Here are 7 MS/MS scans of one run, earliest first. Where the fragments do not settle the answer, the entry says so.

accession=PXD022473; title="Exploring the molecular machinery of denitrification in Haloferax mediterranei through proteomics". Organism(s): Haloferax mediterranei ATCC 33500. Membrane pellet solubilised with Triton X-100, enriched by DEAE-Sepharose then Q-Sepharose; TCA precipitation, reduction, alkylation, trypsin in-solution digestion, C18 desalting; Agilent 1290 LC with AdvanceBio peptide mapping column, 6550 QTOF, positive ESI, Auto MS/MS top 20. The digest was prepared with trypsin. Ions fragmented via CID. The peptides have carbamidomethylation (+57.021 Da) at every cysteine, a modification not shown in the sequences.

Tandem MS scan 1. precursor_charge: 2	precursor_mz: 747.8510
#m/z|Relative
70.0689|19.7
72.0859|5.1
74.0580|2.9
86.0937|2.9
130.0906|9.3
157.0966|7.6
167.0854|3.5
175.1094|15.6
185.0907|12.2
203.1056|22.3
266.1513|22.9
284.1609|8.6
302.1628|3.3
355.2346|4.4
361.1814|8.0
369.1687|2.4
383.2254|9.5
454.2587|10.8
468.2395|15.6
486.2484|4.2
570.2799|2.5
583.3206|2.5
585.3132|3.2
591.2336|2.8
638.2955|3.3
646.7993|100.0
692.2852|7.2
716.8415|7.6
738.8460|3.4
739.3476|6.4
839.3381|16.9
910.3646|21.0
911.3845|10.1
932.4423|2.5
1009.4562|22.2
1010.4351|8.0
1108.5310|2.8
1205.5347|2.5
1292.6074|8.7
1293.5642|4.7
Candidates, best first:
#1 TTPSVVAFTDDGER | 0.90
Precursor mass error: -8.3 ppm; Protein match: Chaperone protein DnaK (dnaK, Q9HHB9)
Matched peaks:
- 175.1094: a2
- 185.0907: b2-H2O
- 203.1056: b2
- 266.1513: int(PSV-H2O)
- 284.1609: int(PSV)
- 361.1814: y3
- 383.2254: int(PSVV)
- 468.2395: b5-H2O
- 486.2484: b5
- 585.3132: b6
- 591.2336: y5
- 638.2955: y12-NH3++
- 646.7993: y12++
- 692.2852: y6
- 738.8460: precursor-H2O++
- 739.3476: precursor-NH3++
- 839.3381: y7
- 1009.4562: y9
- 1108.5310: y10
- 1292.6074: y12

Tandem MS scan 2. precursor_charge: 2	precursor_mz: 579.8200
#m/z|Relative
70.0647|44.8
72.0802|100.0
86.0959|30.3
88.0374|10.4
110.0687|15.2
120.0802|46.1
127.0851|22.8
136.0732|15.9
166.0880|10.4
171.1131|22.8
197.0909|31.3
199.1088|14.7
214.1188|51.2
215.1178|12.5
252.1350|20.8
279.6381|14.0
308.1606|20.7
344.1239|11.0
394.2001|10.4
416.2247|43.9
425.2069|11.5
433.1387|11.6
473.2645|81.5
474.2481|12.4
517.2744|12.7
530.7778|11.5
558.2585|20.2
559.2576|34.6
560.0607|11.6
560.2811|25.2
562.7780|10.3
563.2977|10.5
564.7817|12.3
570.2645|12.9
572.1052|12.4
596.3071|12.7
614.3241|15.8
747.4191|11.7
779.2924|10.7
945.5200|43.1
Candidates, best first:
#1 VNPTAMILSGR | 0.60
Matched peaks:
- 70.0647: P immonium
- 72.0802: V immonium
- 86.0959: L/I immonium
- 171.1131: int(PT-CO)
- 197.0909: b2-NH3
- 199.1088: int(PT)
- 214.1188: b2
- 215.1178: y2-NH3
- 416.2247: y8-NH3++
- 473.2645: y9++
- 747.4191: y7
- 945.5200: y9

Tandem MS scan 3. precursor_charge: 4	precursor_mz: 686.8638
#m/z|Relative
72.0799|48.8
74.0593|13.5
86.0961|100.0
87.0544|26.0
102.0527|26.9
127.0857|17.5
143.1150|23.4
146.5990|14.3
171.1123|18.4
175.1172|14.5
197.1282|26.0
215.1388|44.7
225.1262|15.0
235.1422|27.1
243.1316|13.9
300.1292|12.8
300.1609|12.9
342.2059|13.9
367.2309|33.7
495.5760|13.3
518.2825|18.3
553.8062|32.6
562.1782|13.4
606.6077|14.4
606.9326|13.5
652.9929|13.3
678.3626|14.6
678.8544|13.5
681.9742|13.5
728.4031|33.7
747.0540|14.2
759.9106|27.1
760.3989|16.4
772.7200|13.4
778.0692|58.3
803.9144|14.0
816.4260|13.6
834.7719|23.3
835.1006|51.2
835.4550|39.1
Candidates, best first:
#1 ELGIDEDKLNVNGGAIALGHPLGASGAR | 0.90
Precursor mass error: +0.3 ppm; Protein match: acetyl-CoA C-acyltransferase (paaJ, I3R638)
Matched peaks:
- 72.0799: V immonium
- 86.0961: L/I immonium
- 87.0544: N immonium
- 171.1123: int(LG)
- 175.1172: y1
- 215.1388: a2
- 225.1262: b2-H2O
- 243.1316: b2
- 300.1292: int(NGGA)
- 300.1609: b3
- 518.2825: y11++
- 553.8062: y12++
- 728.4031: y8
- 759.9106: y17++
- 778.0692: y24+++
- 834.7719: y26+++
- 835.1006: y26+++ iso1

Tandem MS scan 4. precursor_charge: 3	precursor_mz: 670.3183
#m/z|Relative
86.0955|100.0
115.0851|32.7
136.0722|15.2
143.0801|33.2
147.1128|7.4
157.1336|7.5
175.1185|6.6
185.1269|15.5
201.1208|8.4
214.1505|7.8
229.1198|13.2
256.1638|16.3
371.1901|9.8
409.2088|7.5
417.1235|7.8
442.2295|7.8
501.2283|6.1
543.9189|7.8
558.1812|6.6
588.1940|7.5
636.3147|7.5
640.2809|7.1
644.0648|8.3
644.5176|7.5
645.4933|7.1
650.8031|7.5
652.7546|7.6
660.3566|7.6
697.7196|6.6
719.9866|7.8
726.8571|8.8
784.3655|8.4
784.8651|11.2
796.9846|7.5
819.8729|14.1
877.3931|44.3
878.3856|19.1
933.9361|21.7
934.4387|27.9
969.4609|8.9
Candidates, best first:
#1 AALDADDYLEELEREEK | 0.90
Precursor mass error: +2.9 ppm; Protein match: Thioredoxin reductase (trxB, I3R3N7)
Matched peaks:
- 86.0955: L/I immonium
- 115.0851: a2
- 143.0801: b2
- 147.1128: y1
- 157.1336: int(AL-CO)
- 185.1269: int(AL)
- 229.1198: int(LD)
- 256.1638: b3
- 371.1901: b4
- 417.1235: int(DADD)
- 442.2295: b5
- 726.8571: y11++
- 784.3655: y12++
- 784.8651: y12++ iso1
- 819.8729: y13++
- 877.3931: y14++
- 933.9361: y15++
- 934.4387: y15++ iso1
- 969.4609: y16++

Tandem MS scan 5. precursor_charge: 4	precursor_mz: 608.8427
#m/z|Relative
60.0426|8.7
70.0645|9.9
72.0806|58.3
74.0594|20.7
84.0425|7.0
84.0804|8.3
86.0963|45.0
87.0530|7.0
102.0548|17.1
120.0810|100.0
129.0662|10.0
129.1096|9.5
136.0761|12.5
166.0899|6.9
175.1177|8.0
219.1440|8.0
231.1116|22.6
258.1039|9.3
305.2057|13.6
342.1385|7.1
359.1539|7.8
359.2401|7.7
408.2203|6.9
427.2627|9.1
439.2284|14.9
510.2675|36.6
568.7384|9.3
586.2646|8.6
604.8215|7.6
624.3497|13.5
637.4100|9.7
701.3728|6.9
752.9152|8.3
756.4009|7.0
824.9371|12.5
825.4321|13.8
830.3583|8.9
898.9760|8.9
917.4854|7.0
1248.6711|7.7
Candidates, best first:
#1 GQKLPIFSGSGLPHNDLALQIAR | 0.90
Precursor mass error: +3.3 ppm; Protein match: A-type ATP synthase subunit B (atpB, I3R1D2)
Matched peaks:
- 70.0645: P immonium
- 84.0804: K-NH3 immonium
- 86.0963: L/I immonium
- 120.0810: F immonium
- 175.1177: y1
- 359.2401: y3
- 427.2627: b4
- 624.3497: y11++
- 637.4100: b6
- 701.3728: b14-H2O++
- 752.9152: y14++
- 824.9371: b16++
- 825.4321: b16++ iso1

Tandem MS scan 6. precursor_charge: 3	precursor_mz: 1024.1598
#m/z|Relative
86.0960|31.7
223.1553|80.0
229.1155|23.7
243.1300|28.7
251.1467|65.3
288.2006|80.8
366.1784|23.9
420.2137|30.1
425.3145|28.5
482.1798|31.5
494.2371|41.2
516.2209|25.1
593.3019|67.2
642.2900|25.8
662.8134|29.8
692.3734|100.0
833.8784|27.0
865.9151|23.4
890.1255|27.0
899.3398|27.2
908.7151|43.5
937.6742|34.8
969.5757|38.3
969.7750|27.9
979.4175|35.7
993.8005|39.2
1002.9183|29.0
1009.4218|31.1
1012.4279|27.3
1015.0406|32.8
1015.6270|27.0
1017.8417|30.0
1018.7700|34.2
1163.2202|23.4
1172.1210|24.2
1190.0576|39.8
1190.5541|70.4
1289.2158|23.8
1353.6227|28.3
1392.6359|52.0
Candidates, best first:
#1 HIDGAVVPGYLAPDEPDCHPEGILDDIR | 0.90
Precursor mass error: +2.4 ppm; Protein match: Phosphodiesterase (HFX_1589, I3R4Y5)
Matched peaks:
- 86.0960: L/I immonium
- 223.1553: a2
- 251.1467: b2
- 288.2006: y2
- 366.1784: b3
- 494.2371: b5
- 593.3019: b6
- 662.8134: y11++
- 692.3734: b7
- 1190.0576: y21++
- 1190.5541: y21++ iso1

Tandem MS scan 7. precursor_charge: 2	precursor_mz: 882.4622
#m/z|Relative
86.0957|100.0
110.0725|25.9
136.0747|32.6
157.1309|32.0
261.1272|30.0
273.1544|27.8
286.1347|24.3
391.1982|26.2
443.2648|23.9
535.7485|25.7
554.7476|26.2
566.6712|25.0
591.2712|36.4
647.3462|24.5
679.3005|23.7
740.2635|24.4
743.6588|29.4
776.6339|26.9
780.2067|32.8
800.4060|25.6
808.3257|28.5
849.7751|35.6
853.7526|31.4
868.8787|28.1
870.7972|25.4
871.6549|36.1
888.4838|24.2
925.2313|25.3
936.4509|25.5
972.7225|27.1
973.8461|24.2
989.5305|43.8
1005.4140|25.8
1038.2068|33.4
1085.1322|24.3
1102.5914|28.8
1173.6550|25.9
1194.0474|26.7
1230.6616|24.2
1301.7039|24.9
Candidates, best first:
#1 LDYAAGALTELAAISER | 0.90
Precursor mass error: -0.2 ppm; Protein match: Probable histidine ammonia-lyase (hutH, I3RB43)
Matched peaks:
- 86.0957: L/I immonium
- 136.0747: Y immonium
- 391.1982: y3
- 591.2712: b6
- 888.4838: y8
- 989.5305: y9
- 1102.5914: y10
- 1173.6550: y11
- 1230.6616: y12
- 1301.7039: y13